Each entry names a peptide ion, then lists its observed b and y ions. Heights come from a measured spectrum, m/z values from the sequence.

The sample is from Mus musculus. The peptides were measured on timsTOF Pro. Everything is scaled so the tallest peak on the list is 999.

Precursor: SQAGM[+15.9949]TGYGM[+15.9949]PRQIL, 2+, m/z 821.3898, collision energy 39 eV
491.192	999	b5
592.240	688	b6
626.398	567	y5
773.434	783	y6
812.324	716	b8
830.455	580	y7
993.519	391	y8
1016.381	459	b10
1050.540	122	y9

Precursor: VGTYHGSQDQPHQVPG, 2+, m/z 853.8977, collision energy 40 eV
558.267	552	b5
615.289	471	b6
634.331	447	y6
702.321	471	b7
762.389	357	y7
830.379	333	b8
877.416	999	y8
945.406	439	b9
1005.475	577	y9
1073.465	268	b10
1092.507	357	y10

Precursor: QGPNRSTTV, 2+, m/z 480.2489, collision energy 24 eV
320.182	633	y3
397.183	450	b4
553.284	503	b5
563.315	999	y5
640.316	392	b6
677.358	222	y6
741.364	405	b7
774.410	588	y7
831.432	522	y8
842.411	496	b8

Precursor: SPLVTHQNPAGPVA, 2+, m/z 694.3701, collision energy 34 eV
343.198	871	y4
414.235	542	y5
498.292	542	b5
511.287	614	y6
763.410	342	b7
877.453	985	b8
1045.542	999	b10
1102.564	371	b11

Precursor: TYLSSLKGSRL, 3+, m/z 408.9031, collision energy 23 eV
337.221	184	y6^2
375.235	111	y3
378.202	95	b3
380.737	143	y7^2
424.253	500	y8^2
425.737	22	b8^2
432.257	481	y4
480.795	999	y9^2
547.304	143	b10^2
560.352	619	y5
562.327	426	y10^2
673.436	327	y6
760.468	247	y7
847.500	222	y8
960.584	36	y9

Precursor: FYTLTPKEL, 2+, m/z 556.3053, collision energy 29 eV
311.139	483	b2
389.239	173	y3
412.187	231	b3
486.292	999	y4
525.271	278	b4
587.340	516	y5
626.318	371	b5
700.424	339	y6
801.472	840	y7
964.535	332	y8
980.509	151	b8

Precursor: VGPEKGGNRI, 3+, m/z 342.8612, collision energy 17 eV
322.696	109	y6^2
387.217	106	y7^2
402.246	71	y3
435.743	373	y8^2
459.267	147	y4
464.254	999	y9^2
516.289	289	y5
644.384	206	y6
773.426	109	y7
870.479	31	y8

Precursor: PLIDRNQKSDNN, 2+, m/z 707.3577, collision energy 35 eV
324.228	606	b3
362.131	853	y3
439.255	606	b4
449.163	404	y4
577.258	539	y5
705.316	471	y6
709.399	999	b6
819.359	202	y7
837.458	292	b7
965.553	471	b8
1052.585	393	b9
1090.487	112	y9

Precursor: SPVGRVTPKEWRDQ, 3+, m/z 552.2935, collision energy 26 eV
349.203	343	b7^2
418.204	753	y3
431.214	395	y6^2
461.777	522	b9^2
479.741	447	y7^2
497.283	529	b5
526.298	992	b10^2
530.265	559	y8^2
596.352	276	b6
604.284	902	y4
657.849	589	y10^2
686.360	306	y11^2
697.389	529	b12^2
697.399	410	b7
733.326	626	y5
735.894	999	y12^2
784.421	313	y13^2
861.421	373	y6
922.547	186	b9
958.474	515	y7
1051.589	194	b10

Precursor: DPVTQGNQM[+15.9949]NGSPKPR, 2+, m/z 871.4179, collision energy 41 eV
497.319	653	y4
541.262	922	b5
598.283	807	b6
755.416	538	y7
1030.510	999	y9

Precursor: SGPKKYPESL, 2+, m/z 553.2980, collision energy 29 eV
348.177	279	y3
370.208	179	b4
445.229	999	y4
498.303	747	b5
608.293	325	y5
661.367	841	b6
736.388	131	y6
758.420	115	b7
864.483	173	y7
887.462	550	b8
961.535	194	y8
974.494	206	b9
1018.557	82	y9

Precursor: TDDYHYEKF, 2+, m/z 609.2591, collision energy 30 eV
332.109	658	b3
423.224	520	y3
586.287	398	y4
632.231	999	b5
723.346	471	y5
795.294	366	b6
886.409	341	y6
924.337	772	b7
1001.436	634	y7
1052.432	853	b8

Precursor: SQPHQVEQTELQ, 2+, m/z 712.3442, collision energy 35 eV
313.151	304	b3
450.210	733	b4
490.251	647	y4
578.268	571	b5
618.309	999	y5
677.337	904	b6
747.352	419	y6
806.379	647	b7
846.420	542	y7
934.438	685	b8
1035.485	342	b9

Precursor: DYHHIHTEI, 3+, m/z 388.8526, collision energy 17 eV
362.192	40	y3
375.201	205	y6^2
402.183	318	b6^2
416.156	127	b3
443.730	179	y7^2
452.707	191	b7^2
499.251	70	y4
517.228	999	b8^2
525.262	217	y8^2
553.215	201	b4
612.335	100	y5
666.299	82	b5
749.394	145	y6
803.358	72	b6